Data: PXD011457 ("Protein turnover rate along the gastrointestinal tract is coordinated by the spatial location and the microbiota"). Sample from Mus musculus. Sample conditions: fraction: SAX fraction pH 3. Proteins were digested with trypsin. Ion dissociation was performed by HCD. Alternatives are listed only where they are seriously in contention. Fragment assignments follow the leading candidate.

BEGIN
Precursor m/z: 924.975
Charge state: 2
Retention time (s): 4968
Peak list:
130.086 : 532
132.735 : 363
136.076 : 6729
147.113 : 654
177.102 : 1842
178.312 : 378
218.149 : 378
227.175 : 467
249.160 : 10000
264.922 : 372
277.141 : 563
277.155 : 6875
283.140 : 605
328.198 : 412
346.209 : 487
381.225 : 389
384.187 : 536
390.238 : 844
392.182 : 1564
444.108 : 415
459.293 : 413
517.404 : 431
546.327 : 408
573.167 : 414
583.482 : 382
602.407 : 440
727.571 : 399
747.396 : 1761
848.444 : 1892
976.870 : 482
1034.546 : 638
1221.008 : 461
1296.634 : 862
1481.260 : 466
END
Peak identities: 130.086 -> y1-NH3, 136.076 -> Imm-Y, 147.113 -> y1, 218.149 -> y2, 227.175 -> internal IL, 249.160 -> a2, 277.155 -> b2, 328.198 -> y3-H2O, 346.209 -> y3, 390.238 -> b3, 392.182 -> internal LYD, 459.293 -> y4, 546.327 -> y5, 747.396 -> y7, 848.444 -> y8, 1034.546 -> y10, 1296.634 -> y12
Proposed sequence: YILYDFSVTSNSLQAK, confident, 99%
PTMs: none
Molecular formula: C85H129N19O27
Monoisotopic mass: 1847.9305 Da
Protein: Sucrase-isomaltase, intestinal (Mgam2-ps, A0A571BDS5)
Protein's organism: Mus musculus